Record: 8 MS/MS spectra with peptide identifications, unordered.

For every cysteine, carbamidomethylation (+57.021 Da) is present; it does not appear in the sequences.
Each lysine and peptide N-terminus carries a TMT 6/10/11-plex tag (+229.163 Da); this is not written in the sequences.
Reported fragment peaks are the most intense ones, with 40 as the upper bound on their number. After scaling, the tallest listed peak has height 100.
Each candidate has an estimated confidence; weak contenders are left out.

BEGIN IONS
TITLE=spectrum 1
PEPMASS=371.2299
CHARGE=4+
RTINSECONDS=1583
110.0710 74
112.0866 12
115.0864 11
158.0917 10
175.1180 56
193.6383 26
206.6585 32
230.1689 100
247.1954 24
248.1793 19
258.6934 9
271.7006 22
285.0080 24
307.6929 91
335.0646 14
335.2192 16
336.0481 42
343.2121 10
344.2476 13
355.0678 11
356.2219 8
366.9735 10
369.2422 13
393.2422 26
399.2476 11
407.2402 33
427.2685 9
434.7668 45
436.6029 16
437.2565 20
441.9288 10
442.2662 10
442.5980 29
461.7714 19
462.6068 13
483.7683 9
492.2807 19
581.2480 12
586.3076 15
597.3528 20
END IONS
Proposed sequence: RIDAQHKR
P(correct): 99%
Next best: none
Mods: only the fixed ones | Calculated monoisotopic mass: 1480.8992 Da | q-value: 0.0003
Matched peaks: [(175.1180, "y1"), (335.2192, "y3^2+"), (399.2476, "y4^2+"), (434.7668, "y5^2+"), (492.2807, "y6^2+"), (193.6383, "b1^2+"), (307.6929, "b3^2+"), (343.2121, "b4^2+"), (407.2402, "b5^2+"), (436.6029, "b7^3+"), (158.0917, "y1-17"), (483.7683, "y6-17^2+"), (597.3528, "b3-17"), (366.9735, "prec-17^4+"), (110.0710, "imm H"), (112.0866, "imm R-17"), (230.1689, "cleaved tag")]

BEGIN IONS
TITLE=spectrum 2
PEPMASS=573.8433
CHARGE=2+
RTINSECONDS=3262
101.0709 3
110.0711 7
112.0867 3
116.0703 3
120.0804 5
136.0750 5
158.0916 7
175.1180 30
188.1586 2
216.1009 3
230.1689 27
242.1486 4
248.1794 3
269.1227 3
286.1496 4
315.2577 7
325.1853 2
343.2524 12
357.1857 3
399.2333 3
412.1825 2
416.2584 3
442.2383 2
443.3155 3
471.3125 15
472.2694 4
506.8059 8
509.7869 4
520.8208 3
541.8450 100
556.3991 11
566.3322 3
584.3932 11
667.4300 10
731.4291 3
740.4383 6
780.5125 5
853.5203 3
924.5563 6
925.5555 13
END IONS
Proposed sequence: LQIM(+15.99)LQR
P(correct): 98%
Next best: none
Mods: oxidation on M4 | Calculated monoisotopic mass: 1145.6794 Da | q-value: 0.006
Matched peaks: [(175.1180, "y1"), (416.2584, "y3"), (343.2524, "b1"), (471.3125, "b2"), (584.3932, "b3"), (731.4291, "b4"), (158.0916, "y1-17"), (286.1496, "y2-17"), (399.2333, "y3-17"), (740.4383, "y6-64"), (667.4300, "b4-64"), (780.5125, "b5-64"), (315.2577, "a1"), (443.3155, "a2"), (556.3991, "a3"), (541.8450, "prec-64^2+"), (101.0709, "imm Q"), (112.0867, "imm R-17"), (230.1689, "cleaved tag")]

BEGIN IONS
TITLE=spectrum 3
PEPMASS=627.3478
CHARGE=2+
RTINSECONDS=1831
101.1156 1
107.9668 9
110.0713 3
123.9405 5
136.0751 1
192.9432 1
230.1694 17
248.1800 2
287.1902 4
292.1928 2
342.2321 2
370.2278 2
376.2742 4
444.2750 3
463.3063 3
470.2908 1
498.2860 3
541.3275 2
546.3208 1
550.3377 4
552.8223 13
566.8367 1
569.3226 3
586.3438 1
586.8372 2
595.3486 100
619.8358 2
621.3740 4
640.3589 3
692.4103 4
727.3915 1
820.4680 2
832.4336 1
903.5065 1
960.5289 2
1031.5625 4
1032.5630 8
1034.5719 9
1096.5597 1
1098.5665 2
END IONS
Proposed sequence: GM(+15.99)QAASSK
P(correct): 90%
Next best: none
Mods: oxidation on M2 | Calculated monoisotopic mass: 1252.6851 Da | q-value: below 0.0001
Matched peaks: [(376.2742, "y1"), (463.3063, "y2"), (550.3377, "y3"), (621.3740, "y4"), (692.4103, "y5"), (820.4680, "y6"), (287.1902, "b1"), (903.5065, "y7-64"), (370.2278, "b2-64"), (498.2860, "b3-64"), (569.3226, "b4-64"), (640.3589, "b5-64"), (727.3915, "b6-64"), (595.3486, "prec-64^2+"), (230.1694, "cleaved tag")]

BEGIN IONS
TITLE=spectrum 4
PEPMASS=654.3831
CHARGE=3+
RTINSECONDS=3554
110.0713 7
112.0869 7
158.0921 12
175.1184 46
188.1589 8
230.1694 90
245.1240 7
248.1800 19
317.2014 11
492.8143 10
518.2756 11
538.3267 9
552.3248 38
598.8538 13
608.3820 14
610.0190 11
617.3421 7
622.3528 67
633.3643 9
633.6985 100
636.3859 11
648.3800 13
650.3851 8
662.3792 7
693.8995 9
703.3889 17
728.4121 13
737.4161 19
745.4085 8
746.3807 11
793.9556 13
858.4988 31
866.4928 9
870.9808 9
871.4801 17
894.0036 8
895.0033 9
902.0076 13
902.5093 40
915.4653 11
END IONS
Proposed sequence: SNSVEKPVSSLLSR
P(correct): 99%
Next best: none
Mods: only the fixed ones | Calculated monoisotopic mass: 1960.1359 Da | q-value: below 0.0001
Matched peaks: [(175.1184, "y1"), (662.3792, "y6"), (858.4988, "y8"), (608.3820, "y9^2+"), (317.2014, "b1"), (518.2756, "b3"), (617.3421, "b4"), (746.3807, "b5"), (552.3248, "b6^2+"), (650.3851, "b8^2+"), (693.8995, "b9^2+"), (737.4161, "b10^2+"), (793.9556, "b11^2+"), (158.0921, "y1-17"), (245.1240, "y2-17"), (728.4121, "b10-18^2+"), (648.3800, "prec-18^3+"), (112.0869, "imm R-17"), (230.1694, "cleaved tag")]

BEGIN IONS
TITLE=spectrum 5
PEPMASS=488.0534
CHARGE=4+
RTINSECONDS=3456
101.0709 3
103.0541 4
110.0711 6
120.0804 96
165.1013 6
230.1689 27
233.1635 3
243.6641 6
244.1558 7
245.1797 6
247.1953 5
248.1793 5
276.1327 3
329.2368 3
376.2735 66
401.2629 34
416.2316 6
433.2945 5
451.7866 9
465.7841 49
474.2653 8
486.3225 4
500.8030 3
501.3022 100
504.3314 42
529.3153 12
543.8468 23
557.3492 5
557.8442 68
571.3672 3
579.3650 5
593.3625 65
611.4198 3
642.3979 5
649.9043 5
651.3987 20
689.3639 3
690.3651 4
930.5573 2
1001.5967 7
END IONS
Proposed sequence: KVDEAIALFQK
P(correct): 99%
Next best: none
Mods: only the fixed ones | Calculated monoisotopic mass: 1948.1966 Da | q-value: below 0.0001
Matched peaks: [(376.2735, "y1"), (504.3314, "y2"), (651.3987, "y3"), (401.2629, "b3^2+"), (930.5573, "b4"), (465.7841, "b4^2+"), (1001.5967, "b5"), (501.3022, "b5^2+"), (557.8442, "b6^2+"), (593.3625, "b7^2+"), (649.9043, "b8^2+"), (486.3225, "y2-18"), (244.1558, "y2-17^2+"), (276.1327, "int FQ"), (101.0709, "imm Q"), (120.0804, "imm F"), (230.1689, "cleaved tag")]

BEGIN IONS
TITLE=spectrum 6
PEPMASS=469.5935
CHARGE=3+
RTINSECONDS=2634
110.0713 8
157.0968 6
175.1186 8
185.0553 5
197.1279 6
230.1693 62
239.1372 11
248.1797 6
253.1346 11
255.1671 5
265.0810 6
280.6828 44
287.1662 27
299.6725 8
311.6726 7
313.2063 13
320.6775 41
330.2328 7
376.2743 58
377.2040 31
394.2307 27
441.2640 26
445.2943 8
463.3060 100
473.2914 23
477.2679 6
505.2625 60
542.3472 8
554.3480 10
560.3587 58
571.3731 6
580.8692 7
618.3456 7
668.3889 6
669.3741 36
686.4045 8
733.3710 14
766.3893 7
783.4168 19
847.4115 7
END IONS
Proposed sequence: M(+15.99)QLDNPSK
P(correct): 99%
Next best: none
Mods: oxidation on M1 | Calculated monoisotopic mass: 1405.7641 Da | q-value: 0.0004
Matched peaks: [(376.2743, "y1"), (463.3060, "y2"), (560.3587, "y3"), (280.6828, "y3^2+"), (377.2040, "b1"), (505.2625, "b2"), (618.3456, "b3"), (733.3710, "b4"), (847.4115, "b5"), (445.2943, "y2-18"), (542.3472, "y3-18"), (441.2640, "b2-64"), (554.3480, "b3-64"), (669.3741, "b4-64"), (783.4168, "b5-64"), (477.2679, "a2"), (230.1693, "cleaved tag")]

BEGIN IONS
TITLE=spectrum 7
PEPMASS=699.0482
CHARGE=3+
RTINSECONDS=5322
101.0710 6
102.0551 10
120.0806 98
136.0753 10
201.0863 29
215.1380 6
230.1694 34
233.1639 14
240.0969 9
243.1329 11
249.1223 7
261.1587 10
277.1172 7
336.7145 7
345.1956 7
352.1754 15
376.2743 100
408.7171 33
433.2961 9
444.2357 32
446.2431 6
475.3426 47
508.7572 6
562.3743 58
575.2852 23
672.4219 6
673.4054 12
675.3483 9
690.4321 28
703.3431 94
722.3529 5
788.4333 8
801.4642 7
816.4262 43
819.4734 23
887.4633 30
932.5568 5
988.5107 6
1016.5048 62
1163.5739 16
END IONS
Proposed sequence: DTEQIAEFLEQSVK
P(correct): 99%
Next best: none
Mods: only the fixed ones | Calculated monoisotopic mass: 2094.1250 Da | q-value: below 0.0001
Matched peaks: [(376.2743, "y1"), (475.3426, "y2"), (562.3743, "y3"), (690.4321, "y4"), (819.4734, "y5"), (932.5568, "y6"), (345.1956, "b1"), (446.2431, "b2"), (575.2852, "b3"), (703.3431, "b4"), (816.4262, "b5"), (887.4633, "b6"), (1016.5048, "b7"), (1163.5739, "b8"), (672.4219, "y4-18"), (673.4054, "y4-17"), (336.7145, "y4-18^2+"), (801.4642, "y5-18"), (675.3483, "a4"), (788.4333, "a5"), (988.5107, "a7"), (201.0863, "int AE"), (215.1380, "int LE-28"), (233.1639, "int FL-28"), (243.1329, "int LE"), (249.1223, "int EF-28"), (261.1587, "int FL"), (277.1172, "int EF"), (101.0710, "imm Q"), (102.0551, "imm E"), (120.0806, "imm F"), (230.1694, "cleaved tag")]

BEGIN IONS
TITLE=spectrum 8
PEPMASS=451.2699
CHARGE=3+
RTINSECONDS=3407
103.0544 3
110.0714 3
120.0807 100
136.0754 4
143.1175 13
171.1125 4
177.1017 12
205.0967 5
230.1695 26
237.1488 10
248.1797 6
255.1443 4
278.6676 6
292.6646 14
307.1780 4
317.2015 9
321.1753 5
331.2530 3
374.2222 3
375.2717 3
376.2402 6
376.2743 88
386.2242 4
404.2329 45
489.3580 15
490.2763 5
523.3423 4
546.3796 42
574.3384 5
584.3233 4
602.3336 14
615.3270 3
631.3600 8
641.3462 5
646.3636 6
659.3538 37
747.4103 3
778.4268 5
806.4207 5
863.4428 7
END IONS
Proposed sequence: SSPTGFGIK
P(correct): 99%
Next best: none
Mods: only the fixed ones | Calculated monoisotopic mass: 1350.7913 Da | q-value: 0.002
Matched peaks: [(376.2743, "y1"), (489.3580, "y2"), (546.3796, "y3"), (317.2015, "b1"), (404.2329, "b2"), (602.3336, "b4"), (659.3538, "b5"), (806.4207, "b6"), (863.4428, "b7"), (386.2242, "b2-18"), (584.3233, "b4-18"), (641.3462, "b5-18"), (376.2402, "a2"), (574.3384, "a4"), (631.3600, "a5"), (778.4268, "a6"), (143.1175, "int GI-28"), (171.1125, "int GI"), (177.1017, "int GF-28"), (205.0967, "int GF"), (120.0807, "imm F"), (230.1695, "cleaved tag")]

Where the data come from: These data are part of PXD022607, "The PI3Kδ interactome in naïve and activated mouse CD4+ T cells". Derived from Mus musculus. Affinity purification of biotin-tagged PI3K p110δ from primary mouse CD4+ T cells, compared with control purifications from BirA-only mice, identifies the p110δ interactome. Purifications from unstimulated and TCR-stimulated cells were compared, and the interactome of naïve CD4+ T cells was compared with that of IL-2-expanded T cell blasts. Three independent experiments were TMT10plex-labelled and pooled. Digested with trypsin. Spectra were acquired by HCD fragmentation; the instrument was Q Exactive Plus.